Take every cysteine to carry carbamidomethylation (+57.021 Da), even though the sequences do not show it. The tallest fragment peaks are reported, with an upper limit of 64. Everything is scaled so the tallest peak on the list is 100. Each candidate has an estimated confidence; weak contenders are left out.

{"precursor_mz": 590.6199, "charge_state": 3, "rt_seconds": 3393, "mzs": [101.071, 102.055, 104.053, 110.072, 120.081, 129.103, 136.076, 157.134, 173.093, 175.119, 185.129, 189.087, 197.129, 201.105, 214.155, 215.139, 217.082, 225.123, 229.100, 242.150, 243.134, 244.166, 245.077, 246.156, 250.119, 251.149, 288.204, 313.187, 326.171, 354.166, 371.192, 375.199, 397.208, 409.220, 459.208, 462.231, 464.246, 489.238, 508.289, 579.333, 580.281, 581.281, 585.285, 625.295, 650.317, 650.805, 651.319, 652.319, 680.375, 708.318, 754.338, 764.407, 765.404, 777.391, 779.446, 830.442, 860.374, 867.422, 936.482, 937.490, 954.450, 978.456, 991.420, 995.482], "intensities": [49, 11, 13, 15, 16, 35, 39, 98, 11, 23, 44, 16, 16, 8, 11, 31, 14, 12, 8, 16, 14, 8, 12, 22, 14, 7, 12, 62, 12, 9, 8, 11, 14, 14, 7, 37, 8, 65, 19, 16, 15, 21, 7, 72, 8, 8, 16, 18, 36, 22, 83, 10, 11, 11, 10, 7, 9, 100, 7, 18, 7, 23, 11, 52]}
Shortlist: {"SEDGSGKGAAMVTAVAYR": "fairly high"}
Theoretical neutral mass: 1768.8414 Da | Cleavages seen: 7 of 17 | Protein: Hexokinase-2 (Hk2, O08528) | Location: 445-462 | Order not fixed by the main ion series: S1-E2, D3-A10, T13-A14, A16-Y17
Assignments: 136.076 imm(Y), 680.375 y6, 175.119 y1, 508.289 y4, 189.087 a2, 217.082 b2, 409.220 y3, 104.053 imm(M), 991.420 b11, 102.055 imm(E), 777.391 y16^2, 779.446 y7, 860.374 b10

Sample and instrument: The sample was prepared from Mus musculus. Conditions of this sample: genotype: wild type; health: healthy. Proteolytic enzyme: trypsin. Spectra were acquired by HCD fragmentation; the instrument was Q Exactive HF-X.